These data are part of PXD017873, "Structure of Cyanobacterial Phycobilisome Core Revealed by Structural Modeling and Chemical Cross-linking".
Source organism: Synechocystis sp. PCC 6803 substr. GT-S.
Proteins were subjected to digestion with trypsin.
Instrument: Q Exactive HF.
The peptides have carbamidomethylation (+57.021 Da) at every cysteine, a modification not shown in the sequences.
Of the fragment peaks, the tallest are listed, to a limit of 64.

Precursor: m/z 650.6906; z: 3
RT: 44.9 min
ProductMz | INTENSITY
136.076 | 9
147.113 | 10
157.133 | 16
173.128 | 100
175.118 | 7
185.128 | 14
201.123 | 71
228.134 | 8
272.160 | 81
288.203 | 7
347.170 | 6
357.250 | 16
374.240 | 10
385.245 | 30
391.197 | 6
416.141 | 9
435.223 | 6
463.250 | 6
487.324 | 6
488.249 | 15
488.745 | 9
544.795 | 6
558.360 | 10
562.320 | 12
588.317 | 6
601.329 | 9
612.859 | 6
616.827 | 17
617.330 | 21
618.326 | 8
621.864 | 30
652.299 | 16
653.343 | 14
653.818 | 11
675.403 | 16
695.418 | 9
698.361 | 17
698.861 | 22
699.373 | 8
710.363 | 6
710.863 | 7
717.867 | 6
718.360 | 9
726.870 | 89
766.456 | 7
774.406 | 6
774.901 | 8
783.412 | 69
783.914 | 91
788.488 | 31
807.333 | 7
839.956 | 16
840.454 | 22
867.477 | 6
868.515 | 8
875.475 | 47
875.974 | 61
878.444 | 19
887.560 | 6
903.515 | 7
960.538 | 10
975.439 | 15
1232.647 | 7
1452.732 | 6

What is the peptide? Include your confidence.
1. TVAIIGYGSQGHAHALNLK - 0.99

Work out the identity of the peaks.
a2 at 173.128 | y15++ isotope at 783.914 | y14++ at 726.870 | b3 at 272.160 | b2 at 201.123 | y15++ at 783.412 | y17++ isotope at 875.974 | y17++ at 875.475 | b4 at 385.245 | y16++ isotope at 840.454 | y13++ isotope at 698.861 | y12++ isotope at 617.330 | y13++ at 698.361 | y12++ at 616.827 | a4 at 357.250 | AI-CO internal at 157.133 | y16++ at 839.956 | AI internal at 185.128 | y9 at 960.538 | y1 at 147.113 | y3 at 374.240 | y5 at 558.360 | y6 at 695.418 | y14-NH3++ at 718.360 | Imm-Y at 136.076 | y15-NH3++ at 774.901 | LN internal at 228.134 | y7 at 766.456 | y12 at 1232.647 | y8 at 903.515 | y14-H2O++ at 717.867 | y4 at 487.324 | y11++ at 588.317 | IGYG internal at 391.197 | y15-H2O++ at 774.406 | y14 at 1452.732

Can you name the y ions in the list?
y1, y3, y4, y5, y6, y7, y8, y9, y11, y12, y13, y14, y15, y16 and y17.